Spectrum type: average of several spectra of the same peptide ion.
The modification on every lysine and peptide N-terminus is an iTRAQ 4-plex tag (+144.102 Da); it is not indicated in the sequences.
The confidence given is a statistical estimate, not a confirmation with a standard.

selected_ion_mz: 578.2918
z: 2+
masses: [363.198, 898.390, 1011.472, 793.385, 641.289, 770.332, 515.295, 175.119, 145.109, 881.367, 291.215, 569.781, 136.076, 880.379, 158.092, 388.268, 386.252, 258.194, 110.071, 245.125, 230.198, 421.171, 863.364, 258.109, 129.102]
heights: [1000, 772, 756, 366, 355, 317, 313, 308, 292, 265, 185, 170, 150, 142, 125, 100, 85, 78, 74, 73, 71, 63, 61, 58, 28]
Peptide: IQEYDTSR
Match probability: 99%
Modifications: only the fixed ones
Calculated mass: 1154.5690 Da
Bond coverage: 5 of 7
Peaks accounted for: 136.076 Imm-Y; 145.109 tag ion; 158.092 y1-17; 175.119 y1; 230.198 a1; 245.125 y2-17; 258.109 internal QE; 258.194 b1; 363.198 y3; 386.252 b2; 421.171 internal QEY; 515.295 b3; 569.781 prec-17^2; 641.289 y5; 770.332 y6; 793.385 b5; 880.379 y7-18; 881.367 y7-17; 898.390 y7

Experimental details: The sample under study is from Plasmodium falciparum. Fragment ions were generated by HCD.